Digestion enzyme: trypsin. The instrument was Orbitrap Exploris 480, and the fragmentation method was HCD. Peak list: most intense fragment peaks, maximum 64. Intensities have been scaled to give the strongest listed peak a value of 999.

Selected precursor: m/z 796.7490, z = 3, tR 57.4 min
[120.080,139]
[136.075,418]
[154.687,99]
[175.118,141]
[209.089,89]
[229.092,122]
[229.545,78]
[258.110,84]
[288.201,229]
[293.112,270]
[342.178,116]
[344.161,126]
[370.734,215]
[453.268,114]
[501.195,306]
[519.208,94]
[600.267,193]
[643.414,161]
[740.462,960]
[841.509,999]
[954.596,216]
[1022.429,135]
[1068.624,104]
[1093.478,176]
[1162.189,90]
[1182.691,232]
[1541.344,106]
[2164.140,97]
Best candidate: EPYEVFQEALNNITPLLEIR 99%
Mods: none | Calculated mass: 2387.2373 Da | Precursor mass error: -5.1 ppm | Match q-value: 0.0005 | Precursor neutral mass: 2387.225 Da
Fragment matches: immonium F at 120.080, immonium Y at 136.075, y1 at 175.118, b2-H2O at 209.089, internal-NN at 229.092, y2 at 288.201, internal-YE at 293.112, internal-LNN at 342.178, y6^2 at 370.734, internal-PLLE at 453.268, b4-H2O at 501.195, b4 at 519.208, b5-H2O at 600.267, y5 at 643.414, y6 at 740.462, y7 at 841.509, y8 at 954.596, b8 at 1022.429, y9 at 1068.624, b9 at 1093.478, y10 at 1182.691